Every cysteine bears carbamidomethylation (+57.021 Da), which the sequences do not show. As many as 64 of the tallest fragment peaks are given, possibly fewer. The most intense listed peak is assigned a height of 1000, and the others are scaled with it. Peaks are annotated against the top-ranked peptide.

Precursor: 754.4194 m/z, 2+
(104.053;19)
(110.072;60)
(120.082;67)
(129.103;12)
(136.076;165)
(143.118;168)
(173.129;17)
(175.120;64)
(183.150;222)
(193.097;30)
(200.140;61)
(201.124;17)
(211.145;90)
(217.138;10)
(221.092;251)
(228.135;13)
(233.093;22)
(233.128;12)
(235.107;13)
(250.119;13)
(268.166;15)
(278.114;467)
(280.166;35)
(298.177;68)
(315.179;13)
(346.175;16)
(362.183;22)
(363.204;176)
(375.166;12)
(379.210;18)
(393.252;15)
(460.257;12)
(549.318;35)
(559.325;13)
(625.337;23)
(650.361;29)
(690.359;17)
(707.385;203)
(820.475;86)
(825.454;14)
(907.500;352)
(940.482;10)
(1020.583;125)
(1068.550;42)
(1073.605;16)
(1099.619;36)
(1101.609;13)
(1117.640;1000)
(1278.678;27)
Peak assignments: y1 (175.120) | y3 (379.210) | y5 (549.318) | y6 (650.361) | y7 (707.385) | y8 (820.475) | y9 (907.500) | y10 (1020.583) | y11 (1117.640) | y11(2+) (559.325) | b2 (221.092) | b3 (278.114) | y3-NH3 (362.183) | y7-NH3 (690.359) | y11-H2O (1099.619) | a2 (193.097) | a3 (250.119) | int(LS-CO) (173.129) | int(IP-CO) (183.150) | int(LS) (201.124) | int(IP) (211.145) | int(GGI) (228.135) | int(GIP) (268.166) | int(PLS-H2O) (280.166) | int(PLS) (298.177) | immonium F (120.082) | immonium Y (136.076)
Proposed peptide: YGGIPLSLGTGLGFR (confident, 99%)
Precursor mass error: +3.2 ppm | Share of listed intensity explained: 82% | Bonds covered: 11 of 14 | Neutral mass: 1506.824 Da

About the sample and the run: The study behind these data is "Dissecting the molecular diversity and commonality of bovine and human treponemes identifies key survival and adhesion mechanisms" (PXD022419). Sample conditions: material: cell pellet. The protease here was trypsin. Recorded on Q Exactive.